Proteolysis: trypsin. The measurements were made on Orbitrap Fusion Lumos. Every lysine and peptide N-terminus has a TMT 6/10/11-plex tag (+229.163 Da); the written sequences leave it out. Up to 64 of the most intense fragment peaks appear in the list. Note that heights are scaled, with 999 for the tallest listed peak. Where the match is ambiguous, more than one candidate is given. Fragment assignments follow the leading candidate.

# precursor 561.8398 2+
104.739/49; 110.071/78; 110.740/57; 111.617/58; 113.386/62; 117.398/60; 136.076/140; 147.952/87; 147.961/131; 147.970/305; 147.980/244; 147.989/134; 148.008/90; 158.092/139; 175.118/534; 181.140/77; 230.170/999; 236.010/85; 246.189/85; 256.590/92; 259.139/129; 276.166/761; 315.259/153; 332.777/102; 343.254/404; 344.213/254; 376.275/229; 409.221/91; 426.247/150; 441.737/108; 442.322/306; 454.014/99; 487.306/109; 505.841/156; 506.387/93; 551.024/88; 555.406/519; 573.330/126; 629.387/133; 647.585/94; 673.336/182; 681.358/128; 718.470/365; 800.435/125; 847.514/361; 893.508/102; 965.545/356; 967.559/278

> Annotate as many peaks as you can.
175.118 = y1 +R, 276.166 = y2 +T, 681.358 = y5 +LYE, 343.254 = b1 +L, 442.322 = b2 +V, 555.406 = b3 +L, 718.470 = b4 +Y, 847.514 = b5 +E, 158.092 = y1-NH3, 259.139 = y2-NH3, 315.259 = a1, 136.076 = immonium Y, 230.170 = cleaved tag

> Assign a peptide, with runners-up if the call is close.
LVLYETR
How sure: 0.98

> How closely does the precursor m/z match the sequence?
Expected m/z 561.8397; deviation +0.3 ppm.